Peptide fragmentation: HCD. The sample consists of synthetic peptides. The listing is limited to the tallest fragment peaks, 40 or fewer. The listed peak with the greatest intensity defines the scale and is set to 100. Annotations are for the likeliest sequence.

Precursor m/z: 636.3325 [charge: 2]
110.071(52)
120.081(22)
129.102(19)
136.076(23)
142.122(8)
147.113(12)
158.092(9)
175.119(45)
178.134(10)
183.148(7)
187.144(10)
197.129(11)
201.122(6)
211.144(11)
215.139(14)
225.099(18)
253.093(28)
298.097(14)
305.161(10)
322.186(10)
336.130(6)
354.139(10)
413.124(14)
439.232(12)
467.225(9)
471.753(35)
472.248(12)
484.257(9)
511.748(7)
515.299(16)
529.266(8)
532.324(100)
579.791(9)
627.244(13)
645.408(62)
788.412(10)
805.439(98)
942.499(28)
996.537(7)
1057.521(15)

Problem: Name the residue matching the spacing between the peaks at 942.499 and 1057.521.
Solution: Here the gap is 115.022, a match for aspartate (D) with its residue mass of 115.027.

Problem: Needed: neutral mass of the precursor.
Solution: 1270.650 Da, obtained as 2 × (m/z − 1.00728).

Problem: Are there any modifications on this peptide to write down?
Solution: Modified: yes (carbamidomethylation on C5).

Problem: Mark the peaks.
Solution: y4 at 532.324 | y6 at 805.439 | y5 at 645.408 | imm(H) at 110.071 | y1 at 175.119 | y7^2 at 471.753 | internal DH at 253.093 | y7 at 942.499 | imm(F) at 120.081 | internal DH-CO at 225.099 | y4-NH3 at 515.299 | y8 at 1057.521 | b2 at 215.139 | internal HC(cam) at 298.097 | internal DHC(cam) at 413.124 | a4 at 439.232 | b2-H2O at 197.129 | internal LP at 211.144 | y2 at 322.186 | a2 at 187.144 | y6-NH3 at 788.412 | y2-NH3 at 305.161 | internal TDH at 354.139 | internal C(cam)LPL at 484.257 | b4 at 467.225 | y1-NH3 at 158.092 | y9^2 at 579.791 | y8^2 at 529.266 | internal LP-CO at 183.148 | internal TDH-H2O at 336.130

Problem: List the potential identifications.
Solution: LTDHC(cam)LPLFR
Certainty: 0.99

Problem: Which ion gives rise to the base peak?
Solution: The ion observed at m/z 532.324 is y4. It represents the last 4 residues (PLFR), charge 1+.

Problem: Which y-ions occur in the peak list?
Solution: y1, y2, y4, y5, y6, y7, y8 and y9.

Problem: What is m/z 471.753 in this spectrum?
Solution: Peak at m/z 471.753, assigned y7^2: the last 7 residues (HCLPLFR), charge 2+.